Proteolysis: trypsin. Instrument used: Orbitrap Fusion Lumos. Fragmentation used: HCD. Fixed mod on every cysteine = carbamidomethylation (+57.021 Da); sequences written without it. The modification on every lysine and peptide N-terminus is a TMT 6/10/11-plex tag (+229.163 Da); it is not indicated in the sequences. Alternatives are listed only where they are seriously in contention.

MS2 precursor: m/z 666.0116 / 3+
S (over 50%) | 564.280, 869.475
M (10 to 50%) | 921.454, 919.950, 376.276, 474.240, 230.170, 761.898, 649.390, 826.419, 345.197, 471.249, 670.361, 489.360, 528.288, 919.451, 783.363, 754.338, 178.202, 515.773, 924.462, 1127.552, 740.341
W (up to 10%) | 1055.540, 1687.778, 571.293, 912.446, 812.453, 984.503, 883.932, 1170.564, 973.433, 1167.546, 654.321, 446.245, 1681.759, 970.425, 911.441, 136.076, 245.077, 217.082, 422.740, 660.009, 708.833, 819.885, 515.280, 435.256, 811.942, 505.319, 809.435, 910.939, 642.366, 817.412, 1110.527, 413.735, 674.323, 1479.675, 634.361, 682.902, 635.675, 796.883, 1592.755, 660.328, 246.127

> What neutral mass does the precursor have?
The neutral mass is 1995.013 Da, from (m/z − 1.00728) × 3.

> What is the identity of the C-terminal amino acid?
That is lysine (K).

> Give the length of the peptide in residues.
It has 13 residues.

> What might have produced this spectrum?
- DEPVRDAN(+0.98)GYCIK	firm, 99%

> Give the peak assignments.
immonium Y = 136.076 | intact tag = 230.170 | b1 = 345.197 | y1 = 376.276 | b5++ = 413.735 | a2 = 446.245 | b6++ = 471.249 | b2 = 474.240 | y2 = 489.360 | b8++ = 564.280 | b3 = 571.293 | a4 = 642.366 | y3 = 649.390 | internal PVRDAN(+0.98) = 654.321 | p-H2O+++ = 660.009 | b4 = 670.361 | b10++ = 674.323 | b11++ = 754.338 | y11++ = 761.898 | b5-NH3 = 809.435 | y4 = 812.453 | y12-H2O++ = 817.412 | y12++ = 826.419 | y5 = 869.475 | b6-NH3 = 924.462 | y6 = 984.503 | y7 = 1055.540 | b8-NH3 = 1110.527 | b8 = 1127.552 | b9-NH3 = 1167.546 | y8 = 1170.564

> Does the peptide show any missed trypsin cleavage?
1, namely after R5.

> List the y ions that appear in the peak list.
y1, y2, y3, y4, y5, y6, y7, y8, y11 and y12.